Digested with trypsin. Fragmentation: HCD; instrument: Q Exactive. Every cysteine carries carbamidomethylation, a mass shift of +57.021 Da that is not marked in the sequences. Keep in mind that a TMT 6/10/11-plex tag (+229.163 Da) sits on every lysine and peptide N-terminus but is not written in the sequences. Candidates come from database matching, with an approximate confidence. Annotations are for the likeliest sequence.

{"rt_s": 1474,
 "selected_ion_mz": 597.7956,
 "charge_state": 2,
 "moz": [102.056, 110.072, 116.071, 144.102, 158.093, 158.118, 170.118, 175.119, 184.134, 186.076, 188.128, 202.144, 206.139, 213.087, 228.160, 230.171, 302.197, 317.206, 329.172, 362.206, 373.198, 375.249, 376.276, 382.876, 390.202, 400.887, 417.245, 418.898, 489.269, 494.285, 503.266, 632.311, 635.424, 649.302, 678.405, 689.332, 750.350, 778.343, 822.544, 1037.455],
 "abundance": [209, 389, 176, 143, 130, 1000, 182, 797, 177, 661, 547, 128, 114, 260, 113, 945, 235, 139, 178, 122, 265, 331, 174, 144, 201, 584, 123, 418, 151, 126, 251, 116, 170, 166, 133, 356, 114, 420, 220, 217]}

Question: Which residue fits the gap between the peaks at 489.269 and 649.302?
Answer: With a residue mass of 160.031, cysteine (C) with carbamidomethylation matches the gap of 160.033.

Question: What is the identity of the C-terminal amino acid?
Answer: Arginine (R)

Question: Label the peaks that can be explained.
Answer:
y1 +R 175.119
y3 +IE 417.245
b1 +C 390.202
b2 +V 489.269
b3 +C 649.302
b4 +E 778.343
y1-NH3 158.093
a1 362.206
a4 750.350
immonium E 102.056
tag ion 230.171

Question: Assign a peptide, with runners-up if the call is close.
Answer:
#1 CVCEIER (firm, 98%)

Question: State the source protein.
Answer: Rho GTPase-activating protein 45 (Arhgap45, Q3TBD2), residues 778 to 784.

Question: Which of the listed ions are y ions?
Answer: y1 and y3.

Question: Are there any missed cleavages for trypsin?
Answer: No, none.

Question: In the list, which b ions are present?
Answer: b1, b2, b3 and b4.